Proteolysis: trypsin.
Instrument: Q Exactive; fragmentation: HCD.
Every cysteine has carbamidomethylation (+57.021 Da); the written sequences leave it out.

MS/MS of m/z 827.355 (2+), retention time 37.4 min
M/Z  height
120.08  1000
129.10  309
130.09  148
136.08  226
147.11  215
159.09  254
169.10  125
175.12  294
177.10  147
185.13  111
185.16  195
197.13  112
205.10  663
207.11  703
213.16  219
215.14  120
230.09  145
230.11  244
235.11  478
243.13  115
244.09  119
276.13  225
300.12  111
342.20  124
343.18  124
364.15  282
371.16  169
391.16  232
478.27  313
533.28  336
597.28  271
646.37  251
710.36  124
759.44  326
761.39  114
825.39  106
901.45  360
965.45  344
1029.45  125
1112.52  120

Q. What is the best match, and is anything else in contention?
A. FGADSFGM(+15.99)DLGAFM(+15.99)R 0.99

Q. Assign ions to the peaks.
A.
120.08	immonium F
175.12	y1
177.10	a2
205.10	b2
244.09	int. GAD
276.13	b3
391.16	b4
533.28	y5-CH4SO
597.28	y5
646.37	y6-CH4SO
710.36	y6
761.39	y7-CH4SO
825.39	y7
965.45	y9-CH4SO
1029.45	y9
1112.52	y10-CH4SO

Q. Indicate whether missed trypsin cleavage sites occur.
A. None present.

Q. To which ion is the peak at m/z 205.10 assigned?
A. m/z 205.10 represents b2, namely the first 2 residues (FG), charge 1+.

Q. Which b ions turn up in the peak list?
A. b2, b3 and b4.

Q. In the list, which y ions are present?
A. y1, y5, y6, y7 and y9.